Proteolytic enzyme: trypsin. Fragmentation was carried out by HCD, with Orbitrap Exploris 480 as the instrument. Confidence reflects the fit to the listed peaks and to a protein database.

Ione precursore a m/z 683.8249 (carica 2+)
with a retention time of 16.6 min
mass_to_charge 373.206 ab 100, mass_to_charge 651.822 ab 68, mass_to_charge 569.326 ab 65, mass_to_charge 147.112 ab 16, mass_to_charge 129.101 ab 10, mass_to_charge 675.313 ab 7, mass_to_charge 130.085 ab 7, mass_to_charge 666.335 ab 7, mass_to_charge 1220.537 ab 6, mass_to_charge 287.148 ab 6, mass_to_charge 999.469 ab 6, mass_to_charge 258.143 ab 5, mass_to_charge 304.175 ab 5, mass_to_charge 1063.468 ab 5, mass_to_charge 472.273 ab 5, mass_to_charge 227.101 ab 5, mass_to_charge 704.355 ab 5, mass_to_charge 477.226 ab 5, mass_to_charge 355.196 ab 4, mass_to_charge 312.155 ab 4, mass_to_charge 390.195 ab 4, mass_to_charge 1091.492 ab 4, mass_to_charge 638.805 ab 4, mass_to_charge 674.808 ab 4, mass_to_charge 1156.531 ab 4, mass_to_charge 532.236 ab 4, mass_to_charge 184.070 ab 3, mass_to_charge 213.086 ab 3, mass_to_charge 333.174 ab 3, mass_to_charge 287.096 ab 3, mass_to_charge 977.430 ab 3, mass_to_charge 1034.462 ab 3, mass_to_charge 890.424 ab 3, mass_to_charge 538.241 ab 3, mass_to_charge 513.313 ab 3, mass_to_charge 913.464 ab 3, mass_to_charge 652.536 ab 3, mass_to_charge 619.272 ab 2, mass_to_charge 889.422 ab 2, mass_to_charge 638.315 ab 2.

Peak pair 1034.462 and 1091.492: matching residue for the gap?
Taking the difference yields 57.030, in agreement with glycine (G), residue mass 57.021.

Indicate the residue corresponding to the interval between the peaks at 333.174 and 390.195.
The interval measures 57.021 and matches glycine (G), residue mass 57.021.

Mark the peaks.
129.101 → y(1)-H2O
130.085 → y(1)-NH3
147.112 → y(1)
258.143 → y(2)-H2O
287.148 → b(2)-NH3
304.175 → b(2)
333.174 → y(3)
390.195 → y(4)
477.226 → y(5)
532.236 → y(10)++
651.822 → p-CH4SO++
674.808 → p-H2O++
675.313 → p-NH3++
704.355 → y(7)
890.424 → b(7)
977.430 → b(8)
999.469 → y(10)-CH4SO
1034.462 → b(9)
1063.468 → y(10)
1091.492 → b(10)
1156.531 → b(11)-CH4SO
1220.537 → b(11)

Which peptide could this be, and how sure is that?
FRPM[Oxidation]DNLSGGEK
Confidence in the match: 99%

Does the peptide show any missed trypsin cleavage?
Missed cleavages: none.